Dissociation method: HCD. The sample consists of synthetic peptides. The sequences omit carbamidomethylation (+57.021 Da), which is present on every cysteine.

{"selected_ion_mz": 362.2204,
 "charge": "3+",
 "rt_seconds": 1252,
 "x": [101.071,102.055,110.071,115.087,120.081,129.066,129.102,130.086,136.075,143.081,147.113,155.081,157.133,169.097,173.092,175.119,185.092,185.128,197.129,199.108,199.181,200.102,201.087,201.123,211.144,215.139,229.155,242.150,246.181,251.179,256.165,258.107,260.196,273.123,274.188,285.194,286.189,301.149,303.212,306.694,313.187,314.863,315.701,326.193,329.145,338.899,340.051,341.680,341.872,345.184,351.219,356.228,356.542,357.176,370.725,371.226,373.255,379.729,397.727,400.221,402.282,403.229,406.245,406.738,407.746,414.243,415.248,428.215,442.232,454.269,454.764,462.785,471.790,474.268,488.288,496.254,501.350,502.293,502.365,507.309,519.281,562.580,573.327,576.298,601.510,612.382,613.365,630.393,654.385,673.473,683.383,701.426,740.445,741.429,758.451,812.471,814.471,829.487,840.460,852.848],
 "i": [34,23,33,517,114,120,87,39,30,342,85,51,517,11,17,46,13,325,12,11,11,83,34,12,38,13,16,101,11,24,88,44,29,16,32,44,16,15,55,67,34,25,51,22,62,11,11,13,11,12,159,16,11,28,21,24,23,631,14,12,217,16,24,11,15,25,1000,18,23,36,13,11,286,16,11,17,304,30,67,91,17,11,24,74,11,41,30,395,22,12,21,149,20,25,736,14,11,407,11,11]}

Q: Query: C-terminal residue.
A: Lysine [K].

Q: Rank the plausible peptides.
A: AALAGAEVVRK
Conf.: 99%
Also possible: nothing close

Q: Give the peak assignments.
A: 101.07 [int(AG-28)]; 102.06 [Imm-E]; 115.09 [a2]; 129.07 [int(AG)]; 129.10 [y1-18]; 130.09 [y1-17]; 143.08 [b2]; 147.11 [y1]; 157.13 [int(AL-28)]; 173.09 [int(AE-28)]; 185.13 [int(AL)]; 200.10 [int(AGA)]; 201.09 [int(AE)]; 242.15 [int(LAG)]; 251.18 [y4^2+]; 256.17 [b3]; 258.11 [int(GAE)]; 286.19 [y2-17]; 303.21 [y2]; 306.69 [y5-18^2+]; 313.19 [int(ALAG)]; 314.86 [y9^3+]; 315.70 [y5^2+]; 329.15 [int(AGAE)]; 351.22 [y6^2+]; 356.54 [parent-17^3+]; 357.18 [int(GAEV)]; 370.73 [y7-18^2+]; 379.73 [y7^2+]; 402.28 [y3]; 406.25 [y8-18^2+]; 406.74 [y8-17^2+]; 415.25 [y8^2+]; 462.79 [y9-18^2+]; 471.79 [y9^2+]; 501.35 [y4]; 507.31 [y10^2+]; 612.38 [y5-18]; 613.37 [y5-17]; 630.39 [y5]; 701.43 [y6]; 740.45 [y7-18]; 741.43 [y7-17]; 758.45 [y7]; 829.49 [y8]